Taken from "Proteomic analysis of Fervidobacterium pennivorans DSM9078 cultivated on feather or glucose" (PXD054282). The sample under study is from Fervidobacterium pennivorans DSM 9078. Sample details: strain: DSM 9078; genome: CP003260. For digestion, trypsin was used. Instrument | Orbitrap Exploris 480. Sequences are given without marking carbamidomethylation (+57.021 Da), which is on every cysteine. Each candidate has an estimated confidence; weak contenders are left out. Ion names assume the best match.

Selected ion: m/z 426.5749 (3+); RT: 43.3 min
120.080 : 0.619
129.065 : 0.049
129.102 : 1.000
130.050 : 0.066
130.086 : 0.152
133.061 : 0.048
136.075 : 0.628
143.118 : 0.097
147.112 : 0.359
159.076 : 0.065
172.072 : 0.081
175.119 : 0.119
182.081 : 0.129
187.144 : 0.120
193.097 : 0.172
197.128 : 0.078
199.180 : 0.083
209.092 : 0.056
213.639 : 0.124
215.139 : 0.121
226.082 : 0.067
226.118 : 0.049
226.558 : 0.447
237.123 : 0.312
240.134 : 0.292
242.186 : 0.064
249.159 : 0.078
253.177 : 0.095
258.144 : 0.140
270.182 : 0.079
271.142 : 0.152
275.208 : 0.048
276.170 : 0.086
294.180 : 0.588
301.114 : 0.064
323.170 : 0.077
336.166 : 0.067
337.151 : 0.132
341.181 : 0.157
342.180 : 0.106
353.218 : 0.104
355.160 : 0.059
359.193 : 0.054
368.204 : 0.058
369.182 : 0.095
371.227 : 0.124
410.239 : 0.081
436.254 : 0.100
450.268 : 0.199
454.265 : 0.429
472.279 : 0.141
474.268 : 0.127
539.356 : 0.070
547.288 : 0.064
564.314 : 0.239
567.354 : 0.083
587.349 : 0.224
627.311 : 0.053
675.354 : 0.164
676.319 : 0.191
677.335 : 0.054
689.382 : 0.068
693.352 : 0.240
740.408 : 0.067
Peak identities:
m/z 120.080: immonium F
m/z 129.102: y1-H2O
m/z 130.086: y1-NH3
m/z 147.112: y1
m/z 172.072: NG internal
m/z 187.144: TI-CO internal
m/z 197.128: y3 2+
m/z 215.139: TI internal
m/z 240.134: b2-H2O
m/z 258.144: b2
m/z 271.142: NGV internal
m/z 276.170: y2-H2O
m/z 294.180: y2
m/z 301.114: ENG internal
m/z 341.181: b3-H2O
m/z 359.193: b3
m/z 450.268: y4
m/z 454.265: b4-H2O
m/z 472.279: b4
m/z 547.288: y5-NH3
m/z 564.314: y5
m/z 567.354: b5-H2O
m/z 675.354: y6-H2O
m/z 676.319: y6-NH3
m/z 693.352: y6
Match: EKTIIENGVFK - high
Mods: none
Elemental formula: C58H96N14O18
Mass error: +0.1 ppm
Intensity explained: 56%
Bonds covered: 9 of 10
Protein match: Zn-dependent protease-like protein (Ferpe_1908, H9UEL4)
Position in protein: 293-303
Taxon: Fervidobacterium pennivorans
Measured neutral mass: 1276.703 Da
Residues the ladder does not order: E1-K2